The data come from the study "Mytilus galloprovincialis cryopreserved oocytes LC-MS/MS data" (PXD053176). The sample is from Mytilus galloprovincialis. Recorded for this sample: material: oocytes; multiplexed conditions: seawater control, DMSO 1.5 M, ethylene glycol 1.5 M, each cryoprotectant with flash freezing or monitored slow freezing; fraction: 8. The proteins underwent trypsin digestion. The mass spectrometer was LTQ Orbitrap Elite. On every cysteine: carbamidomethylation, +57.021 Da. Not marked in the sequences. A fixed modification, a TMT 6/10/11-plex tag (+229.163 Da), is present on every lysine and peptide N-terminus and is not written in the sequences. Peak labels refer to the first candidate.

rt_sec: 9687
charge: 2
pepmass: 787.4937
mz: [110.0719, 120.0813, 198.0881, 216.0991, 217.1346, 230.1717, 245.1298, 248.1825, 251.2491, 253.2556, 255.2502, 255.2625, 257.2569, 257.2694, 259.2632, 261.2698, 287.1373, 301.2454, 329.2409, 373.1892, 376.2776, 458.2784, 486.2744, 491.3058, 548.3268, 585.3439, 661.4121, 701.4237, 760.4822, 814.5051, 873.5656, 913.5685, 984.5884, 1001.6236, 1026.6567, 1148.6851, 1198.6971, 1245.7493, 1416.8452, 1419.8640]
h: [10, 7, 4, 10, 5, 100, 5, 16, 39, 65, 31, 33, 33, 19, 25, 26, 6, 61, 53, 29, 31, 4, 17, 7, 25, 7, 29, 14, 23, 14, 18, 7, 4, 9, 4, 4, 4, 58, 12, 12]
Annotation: {"376.2776": "y1 +K", "491.3058": "y2 +D", "548.3268": "y3 +G", "661.4121": "y4 +L", "760.4822": "y5 +V", "873.5656": "y6 +L", "1001.6236": "y7 +Q", "1148.6851": "y8 +F", "1245.7493": "y9 +P", "329.2409": "b1 +V", "701.4237": "b4 +PFQ", "814.5051": "b5 +L", "913.5685": "b6 +V", "1026.6567": "b7 +L", "1198.6971": "b9 +GD", "984.5884": "y7-NH3", "301.2454": "a1", "217.1346": "int. PF-CO", "245.1298": "int. PF", "373.1892": "int. PFQ", "486.2744": "int. PFQL", "585.3439": "int. PFQLV", "120.0813": "imm(F)", "230.1717": "tag ion"}
Best hit: VPFQLVLGDK - very strong, 99%
Mods: only the fixed ones | Chemical formula: C69[13C]8H126N14[15N]2O18 | Precursor error: +5.3 ppm | Intensity explained: 61% | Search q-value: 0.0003 | Protein match: Rieske domain-containing protein (MGAL_10B086507, A0A8B6CDT6) | Organism: Mytilus galloprovincialis | Measured neutral mass: 1572.973 Da